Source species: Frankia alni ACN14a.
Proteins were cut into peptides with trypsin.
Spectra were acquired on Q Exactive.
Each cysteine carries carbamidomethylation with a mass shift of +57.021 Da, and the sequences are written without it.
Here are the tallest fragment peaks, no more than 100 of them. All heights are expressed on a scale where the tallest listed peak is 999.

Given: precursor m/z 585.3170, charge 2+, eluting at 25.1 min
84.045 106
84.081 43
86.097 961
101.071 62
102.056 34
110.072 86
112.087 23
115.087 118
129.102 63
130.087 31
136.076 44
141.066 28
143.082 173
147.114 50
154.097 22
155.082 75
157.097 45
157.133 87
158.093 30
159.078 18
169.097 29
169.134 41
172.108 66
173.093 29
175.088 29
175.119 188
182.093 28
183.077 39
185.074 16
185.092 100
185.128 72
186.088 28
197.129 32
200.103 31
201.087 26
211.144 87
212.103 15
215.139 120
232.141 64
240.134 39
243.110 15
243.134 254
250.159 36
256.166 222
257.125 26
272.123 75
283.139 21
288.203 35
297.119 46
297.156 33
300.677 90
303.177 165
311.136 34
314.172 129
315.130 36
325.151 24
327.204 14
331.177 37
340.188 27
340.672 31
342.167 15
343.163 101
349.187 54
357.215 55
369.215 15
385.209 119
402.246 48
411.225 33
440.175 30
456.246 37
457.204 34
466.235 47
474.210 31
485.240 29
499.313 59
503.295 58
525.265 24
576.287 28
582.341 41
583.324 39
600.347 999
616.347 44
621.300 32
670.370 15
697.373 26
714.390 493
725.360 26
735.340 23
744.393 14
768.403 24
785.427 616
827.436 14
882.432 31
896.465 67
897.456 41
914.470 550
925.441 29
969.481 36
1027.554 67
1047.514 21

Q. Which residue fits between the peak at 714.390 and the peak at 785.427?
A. Gap 71.037: alanine (A), residue mass 71.037.

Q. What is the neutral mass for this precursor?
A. Evaluating 2 × (m/z − 1.00728) gives 1168.619 Da.

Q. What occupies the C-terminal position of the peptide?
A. Arginine, symbol R.

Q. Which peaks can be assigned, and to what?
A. 84.045 -> E-18 immonium | 86.097 -> L/I immonium | 102.056 -> E immonium | 112.087 -> R-17 immonium | 115.087 -> a2 | 143.082 -> b2 | 157.133 -> internal AI-28 | 158.093 -> y1-17 | 173.093 -> internal EA-28 | 175.119 -> y1 | 183.077 -> internal EA-18 | 185.128 -> internal AI | 186.088 -> internal AN | 201.087 -> internal EA | 212.103 -> internal NP | 215.139 -> internal IE-28 | 232.141 -> y2 | 243.134 -> internal IE | 256.166 -> b3 | 283.139 -> internal ANP | 297.119 -> internal EAN-18 | 300.677 -> y6^2 | 303.177 -> y3 | 314.172 -> internal AIE | 315.130 -> internal EAN | 349.187 -> y7-17^2 | 357.215 -> a4 | 369.215 -> internal PTVA | 385.209 -> b4 | 402.246 -> y4 | 456.246 -> b5 | 503.295 -> y5 | 582.341 -> y6-18 | 583.324 -> y6-17 | 600.347 -> y6 | 714.390 -> y7 | 785.427 -> y8 | 896.465 -> y9-18 | 914.470 -> y9 | 1027.554 -> y10

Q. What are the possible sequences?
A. AAIEANPTVAGR
ID confidence: firm